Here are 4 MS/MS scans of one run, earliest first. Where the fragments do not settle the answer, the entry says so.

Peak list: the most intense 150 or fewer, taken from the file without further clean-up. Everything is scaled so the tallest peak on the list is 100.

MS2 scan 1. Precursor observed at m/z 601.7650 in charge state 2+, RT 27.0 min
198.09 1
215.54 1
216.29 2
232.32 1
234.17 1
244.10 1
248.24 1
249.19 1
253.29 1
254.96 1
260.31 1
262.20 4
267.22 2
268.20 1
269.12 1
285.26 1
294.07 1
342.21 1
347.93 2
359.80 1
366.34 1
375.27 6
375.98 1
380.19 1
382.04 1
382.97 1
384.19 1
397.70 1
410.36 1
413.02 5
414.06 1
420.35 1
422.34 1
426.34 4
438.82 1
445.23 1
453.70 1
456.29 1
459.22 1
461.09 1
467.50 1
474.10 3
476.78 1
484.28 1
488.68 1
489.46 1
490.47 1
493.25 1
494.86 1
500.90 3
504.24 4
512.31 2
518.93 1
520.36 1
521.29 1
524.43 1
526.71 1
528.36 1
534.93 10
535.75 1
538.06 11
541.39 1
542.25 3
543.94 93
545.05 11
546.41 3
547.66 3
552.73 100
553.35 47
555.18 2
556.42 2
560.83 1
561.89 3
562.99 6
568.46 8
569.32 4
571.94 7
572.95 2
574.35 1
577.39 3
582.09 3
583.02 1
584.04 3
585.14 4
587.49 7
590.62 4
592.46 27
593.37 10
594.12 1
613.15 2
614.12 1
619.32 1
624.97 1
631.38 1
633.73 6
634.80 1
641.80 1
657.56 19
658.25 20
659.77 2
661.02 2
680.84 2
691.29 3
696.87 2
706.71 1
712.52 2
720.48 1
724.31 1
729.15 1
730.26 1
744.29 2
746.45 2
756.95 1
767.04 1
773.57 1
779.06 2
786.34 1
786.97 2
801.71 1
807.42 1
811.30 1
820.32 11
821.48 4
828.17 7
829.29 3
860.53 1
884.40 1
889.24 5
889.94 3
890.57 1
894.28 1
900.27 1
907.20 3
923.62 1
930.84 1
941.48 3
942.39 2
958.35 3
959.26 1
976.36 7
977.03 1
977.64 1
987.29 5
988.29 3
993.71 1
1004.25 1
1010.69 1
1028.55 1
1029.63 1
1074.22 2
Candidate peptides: {"KSS(+79.97)C(+57.02)DAVLSR": "85%", "KS(+79.97)SC(+57.02)DAVLSR": "15%"}
Identified fragments for the first candidate:
y(2) 262.20
y(3) 375.27
y(4) 474.10
y(7) 820.32
y(8) 987.29
y(9) 1074.22
y(9)(2+) 538.06
b(5) 658.25
b(7) 828.17
b(8) 941.48
y(8)-H3PO4 889.24
y(9)-H3PO4 976.36
p-H3PO4(2+) 552.73
p-H2O(2+) 592.46
y(7) M+1 821.48
b(7) M+1 829.29
b(8) M+1 942.39
y(8) M+1 988.29

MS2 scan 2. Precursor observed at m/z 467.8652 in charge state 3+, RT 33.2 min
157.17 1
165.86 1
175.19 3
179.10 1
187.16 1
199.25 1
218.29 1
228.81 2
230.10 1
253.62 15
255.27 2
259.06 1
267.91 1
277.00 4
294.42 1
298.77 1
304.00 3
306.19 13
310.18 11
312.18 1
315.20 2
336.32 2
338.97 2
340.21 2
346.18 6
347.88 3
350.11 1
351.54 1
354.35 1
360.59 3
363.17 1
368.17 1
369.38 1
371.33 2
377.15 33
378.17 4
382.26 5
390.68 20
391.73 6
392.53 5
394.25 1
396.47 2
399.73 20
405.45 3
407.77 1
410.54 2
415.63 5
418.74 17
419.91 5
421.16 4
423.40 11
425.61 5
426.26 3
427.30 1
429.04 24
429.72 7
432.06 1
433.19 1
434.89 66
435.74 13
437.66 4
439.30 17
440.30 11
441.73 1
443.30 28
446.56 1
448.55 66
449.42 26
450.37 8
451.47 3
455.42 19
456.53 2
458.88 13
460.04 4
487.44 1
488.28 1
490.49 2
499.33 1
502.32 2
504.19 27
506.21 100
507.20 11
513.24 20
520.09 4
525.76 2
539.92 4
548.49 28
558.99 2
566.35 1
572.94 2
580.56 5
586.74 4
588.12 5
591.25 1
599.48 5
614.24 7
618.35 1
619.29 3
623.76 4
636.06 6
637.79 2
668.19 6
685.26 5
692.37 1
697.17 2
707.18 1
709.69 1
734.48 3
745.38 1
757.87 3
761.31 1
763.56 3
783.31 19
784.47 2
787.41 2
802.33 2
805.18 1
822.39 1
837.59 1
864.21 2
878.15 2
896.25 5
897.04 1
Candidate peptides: {"RASS(+79.97)ADDIEAMR": "70%", "RAS(+79.97)SADDIEAMR": "25%"}
Identified fragments for the first candidate:
y(1) 175.19
y(2) 306.19
y(3) 377.15
y(4) 506.21
y(4)(2+) 253.62
y(5) 619.29
y(5)(2+) 310.18
y(6) 734.48
b(6) 668.19
b(7) 783.31
b(8) 896.25
b(8)(2+) 448.55
b(9)(2+) 513.24
b(7)-H3PO4 685.26
b(8)-H3PO4(2+) 399.73
b(9)-H2O(2+) 504.19
p-H3PO4(3+) 434.89
y(3) M+1 378.17
y(4) M+1 507.20
b(7) M+1 784.47

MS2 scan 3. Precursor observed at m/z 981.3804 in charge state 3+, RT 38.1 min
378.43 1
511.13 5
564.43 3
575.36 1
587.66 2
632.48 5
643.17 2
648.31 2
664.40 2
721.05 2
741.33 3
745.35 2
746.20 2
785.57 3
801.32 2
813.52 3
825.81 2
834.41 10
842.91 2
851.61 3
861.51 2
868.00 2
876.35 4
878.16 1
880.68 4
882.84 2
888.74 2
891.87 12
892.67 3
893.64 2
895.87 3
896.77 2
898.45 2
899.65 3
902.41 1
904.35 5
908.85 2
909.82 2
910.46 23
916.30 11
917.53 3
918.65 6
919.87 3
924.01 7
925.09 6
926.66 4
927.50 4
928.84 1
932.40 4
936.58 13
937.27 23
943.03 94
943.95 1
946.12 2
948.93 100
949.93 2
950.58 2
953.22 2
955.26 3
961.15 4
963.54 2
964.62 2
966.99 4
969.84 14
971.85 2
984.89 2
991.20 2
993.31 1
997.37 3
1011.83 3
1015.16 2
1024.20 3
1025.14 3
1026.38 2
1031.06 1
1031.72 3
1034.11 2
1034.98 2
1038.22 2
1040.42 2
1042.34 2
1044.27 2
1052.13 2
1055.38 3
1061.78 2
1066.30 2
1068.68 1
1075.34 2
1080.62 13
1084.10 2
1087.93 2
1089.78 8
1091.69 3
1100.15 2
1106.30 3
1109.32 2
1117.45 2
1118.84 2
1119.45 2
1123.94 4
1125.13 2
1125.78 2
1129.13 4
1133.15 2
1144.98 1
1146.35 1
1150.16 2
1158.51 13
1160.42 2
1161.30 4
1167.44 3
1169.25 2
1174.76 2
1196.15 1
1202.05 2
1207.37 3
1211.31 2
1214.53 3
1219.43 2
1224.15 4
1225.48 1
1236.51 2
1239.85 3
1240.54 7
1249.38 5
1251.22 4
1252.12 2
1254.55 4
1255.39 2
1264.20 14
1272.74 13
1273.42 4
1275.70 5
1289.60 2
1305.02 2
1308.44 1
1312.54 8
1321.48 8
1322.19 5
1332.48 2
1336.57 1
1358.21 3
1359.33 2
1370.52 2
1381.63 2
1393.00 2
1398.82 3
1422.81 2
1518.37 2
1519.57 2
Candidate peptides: {"GRLDSSEMDHS(+79.97)ENEDYTMSS(+79.97)PLPGK": "60%", "GRLDSSEMDHS(+79.97)ENEDYTMS(+79.97)SPLPGK": "35%"}
Identified fragments for the first candidate:
y(9) 997.37
y(10) 1160.42
y(23)(3+) 910.46
b(8) 876.35
b(15)(2+) 891.87
b(18)(2+) 1089.78
y(20)-H3PO4(2+) 1158.51
b(14)-H3PO4(2+) 785.57
b(15)-H3PO4(2+) 842.91
b(18)-H3PO4(2+) 1040.42
b(18)-H2O(2+) 1080.62
b(20)-H3PO4(2+) 1167.44
b(22)-H3PO4(2+) 1272.74
b(14)(2+) or y(21)(3+) 834.41
p-H3PO4(3+) 948.93

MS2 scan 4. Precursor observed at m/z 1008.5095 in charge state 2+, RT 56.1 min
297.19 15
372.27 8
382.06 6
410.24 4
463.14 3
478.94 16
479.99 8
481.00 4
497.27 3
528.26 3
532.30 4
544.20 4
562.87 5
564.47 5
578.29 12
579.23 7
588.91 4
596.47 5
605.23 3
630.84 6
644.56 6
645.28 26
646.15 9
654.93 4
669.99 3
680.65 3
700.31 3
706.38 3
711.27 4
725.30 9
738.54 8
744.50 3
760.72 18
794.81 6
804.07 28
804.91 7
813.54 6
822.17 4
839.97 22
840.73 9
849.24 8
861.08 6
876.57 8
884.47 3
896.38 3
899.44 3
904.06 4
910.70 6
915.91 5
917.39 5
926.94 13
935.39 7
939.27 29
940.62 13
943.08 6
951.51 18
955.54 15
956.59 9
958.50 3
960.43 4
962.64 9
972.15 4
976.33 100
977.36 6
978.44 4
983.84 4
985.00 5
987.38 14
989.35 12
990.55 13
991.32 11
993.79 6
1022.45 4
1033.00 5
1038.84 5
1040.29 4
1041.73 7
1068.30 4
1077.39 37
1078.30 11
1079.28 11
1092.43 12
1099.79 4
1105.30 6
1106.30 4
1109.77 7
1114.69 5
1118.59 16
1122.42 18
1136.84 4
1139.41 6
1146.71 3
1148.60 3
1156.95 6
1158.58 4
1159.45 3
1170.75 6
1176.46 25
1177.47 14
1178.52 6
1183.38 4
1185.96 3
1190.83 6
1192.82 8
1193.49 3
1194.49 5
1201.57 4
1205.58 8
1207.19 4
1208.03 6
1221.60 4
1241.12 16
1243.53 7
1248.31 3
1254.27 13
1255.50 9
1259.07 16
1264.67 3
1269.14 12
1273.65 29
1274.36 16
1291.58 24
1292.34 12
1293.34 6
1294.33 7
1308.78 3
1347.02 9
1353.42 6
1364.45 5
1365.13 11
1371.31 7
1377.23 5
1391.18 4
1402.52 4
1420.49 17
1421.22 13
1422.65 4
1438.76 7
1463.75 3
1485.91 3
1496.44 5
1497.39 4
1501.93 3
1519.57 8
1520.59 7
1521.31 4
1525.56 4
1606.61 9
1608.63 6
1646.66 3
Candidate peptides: {"(-17.03)-QGQLSVEDVTTMVLC(+57.02)KPK": "99%"}
Identified fragments:
y(5) 645.28
y(8) 976.33
y(9) 1077.39
y(10) 1176.46
y(11) 1291.58
y(12) 1420.49
y(13) 1519.57
y(14) 1606.61
y(14)(2+) 804.07
b(3) 297.19
b(7) 725.30
b(8) 839.97
b(9) 939.27
b(10) 1040.29
y(12)-H2O 1402.52
b(5)-H2O 478.94
b(6)-H2O 578.29
b(8)-H2O 822.17
b(12)-H2O 1254.27
b(13)-H2O 1353.42
a(4) 382.06
y(5) M+1 646.15
y(8) M+1 977.36
y(9) M+1 1078.30
y(10) M+1 1177.47
y(13) M+1 1520.59

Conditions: Organism of origin: Mus musculus. Protease: trypsin. Instrument = LTQ Orbitrap; fragmentation = CID. Fragment tolerance: 0.5 m/z.